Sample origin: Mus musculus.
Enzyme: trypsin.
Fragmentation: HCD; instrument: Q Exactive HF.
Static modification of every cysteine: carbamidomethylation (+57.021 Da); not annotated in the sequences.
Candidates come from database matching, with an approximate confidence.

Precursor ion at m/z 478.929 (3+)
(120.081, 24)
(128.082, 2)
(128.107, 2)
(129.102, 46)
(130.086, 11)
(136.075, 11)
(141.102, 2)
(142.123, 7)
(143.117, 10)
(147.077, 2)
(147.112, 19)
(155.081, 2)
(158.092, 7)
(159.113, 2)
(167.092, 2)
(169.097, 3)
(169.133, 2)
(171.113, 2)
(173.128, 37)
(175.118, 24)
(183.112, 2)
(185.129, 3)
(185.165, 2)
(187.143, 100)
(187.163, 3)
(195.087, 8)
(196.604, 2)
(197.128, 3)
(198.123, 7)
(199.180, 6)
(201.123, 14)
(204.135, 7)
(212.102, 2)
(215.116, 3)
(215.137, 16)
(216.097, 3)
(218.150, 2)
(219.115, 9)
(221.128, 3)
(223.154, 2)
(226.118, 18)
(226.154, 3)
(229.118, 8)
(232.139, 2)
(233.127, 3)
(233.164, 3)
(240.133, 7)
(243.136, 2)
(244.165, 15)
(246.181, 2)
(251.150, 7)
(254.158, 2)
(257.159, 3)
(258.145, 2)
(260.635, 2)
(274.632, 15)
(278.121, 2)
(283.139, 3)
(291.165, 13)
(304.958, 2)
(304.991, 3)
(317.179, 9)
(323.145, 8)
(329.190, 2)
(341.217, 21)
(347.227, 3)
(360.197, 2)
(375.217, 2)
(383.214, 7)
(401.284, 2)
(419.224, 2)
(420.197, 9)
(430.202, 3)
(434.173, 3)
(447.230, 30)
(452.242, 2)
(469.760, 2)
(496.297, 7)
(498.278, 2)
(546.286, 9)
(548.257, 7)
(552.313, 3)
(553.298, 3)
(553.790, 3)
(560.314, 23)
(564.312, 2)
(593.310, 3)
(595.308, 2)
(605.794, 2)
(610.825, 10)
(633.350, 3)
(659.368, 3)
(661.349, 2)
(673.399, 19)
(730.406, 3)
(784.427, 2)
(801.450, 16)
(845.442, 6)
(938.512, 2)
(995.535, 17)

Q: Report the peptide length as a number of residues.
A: Residues: 13.

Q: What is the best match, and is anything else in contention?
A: TLPQGHQLLSQGR
Match confidence: 99%

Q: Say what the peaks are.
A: 175.12 y1 | 232.14 y2 | 360.20 y3 | 447.23 y4 | 560.31 y5 | 673.40 y6 | 801.45 y7 | 938.51 y8 | 469.76 y8^2 | 995.54 y9 | 498.28 y9^2 | 610.83 y11^2 | 215.14 b2 | 158.09 y1-17 | 215.12 y2-17 | 430.20 y4-17 | 784.43 y7-17 | 553.30 y10-18^2 | 553.79 y10-17^2 | 197.13 b2-18 | 187.14 a2 | 283.14 int PQG | 323.15 int QGH | 420.20 int PQGH | 548.26 int PQGHQ

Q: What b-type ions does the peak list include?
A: b2.

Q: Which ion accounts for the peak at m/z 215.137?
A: The signal at m/z 215.137 corresponds to b2, namely the first 2 residues (TL), charge 1+.

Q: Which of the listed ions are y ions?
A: y1, y2, y3, y4, y5, y6, y7, y8, y9 and y11.